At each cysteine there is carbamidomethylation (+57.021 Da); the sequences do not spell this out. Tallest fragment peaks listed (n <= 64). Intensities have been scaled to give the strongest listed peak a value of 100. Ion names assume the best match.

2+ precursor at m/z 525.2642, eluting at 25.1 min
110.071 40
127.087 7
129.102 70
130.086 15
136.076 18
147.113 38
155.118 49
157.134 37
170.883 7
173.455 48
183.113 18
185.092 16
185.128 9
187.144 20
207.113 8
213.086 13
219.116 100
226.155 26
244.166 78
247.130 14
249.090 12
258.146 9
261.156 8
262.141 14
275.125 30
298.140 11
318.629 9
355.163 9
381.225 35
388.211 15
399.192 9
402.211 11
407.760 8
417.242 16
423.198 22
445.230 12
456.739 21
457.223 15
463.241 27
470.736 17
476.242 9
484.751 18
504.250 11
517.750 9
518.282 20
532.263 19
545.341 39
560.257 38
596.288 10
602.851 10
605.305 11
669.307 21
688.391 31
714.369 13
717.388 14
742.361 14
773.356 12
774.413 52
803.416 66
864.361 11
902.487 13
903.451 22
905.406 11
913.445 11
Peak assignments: 147.113 -> y1; 244.166 -> y2; 381.225 -> y3; 518.282 -> y4; 688.391 -> y6; 803.416 -> y7; 402.211 -> y7++; 902.487 -> y8; 669.307 -> b6; 129.102 -> y1-H2O; 130.086 -> y1-NH3; 226.155 -> y2-H2O; 183.113 -> b2-CH4SO; 298.140 -> b3-CH4SO; 355.163 -> b4-CH4SO; 605.305 -> b6-CH4SO; 742.361 -> b7-CH4SO; 219.116 -> a2; 388.211 -> internal-LHH; 423.198 -> internal-DGLH; 445.230 -> internal-GLHH; 110.071 -> immonium H
Plausible peptides:
  M(ox)VDGLHHPK 0.99
Modifications: oxidation on M1
Molecular formula: C45H72N14O13S
Theoretical neutral mass: 1048.5124 Da
Error: +1.4 ppm
Intensity explained: 47%
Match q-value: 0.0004
Source protein: arginase (cad, D5RE99)
Protein's organism: Fusobacterium nucleatum
Residues the ladder does not order: G4-L5

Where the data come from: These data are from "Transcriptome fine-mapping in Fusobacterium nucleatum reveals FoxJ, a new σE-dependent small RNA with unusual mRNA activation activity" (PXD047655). Source organism: Fusobacterium nucleatum subsp. nucleatum ATCC 23726. Experimental condition: strain: ATCC 23726; material: cells; genome: NZ_CP028109.1. Proteolytic enzyme: trypsin. Setup: Orbitrap Fusion, HCD.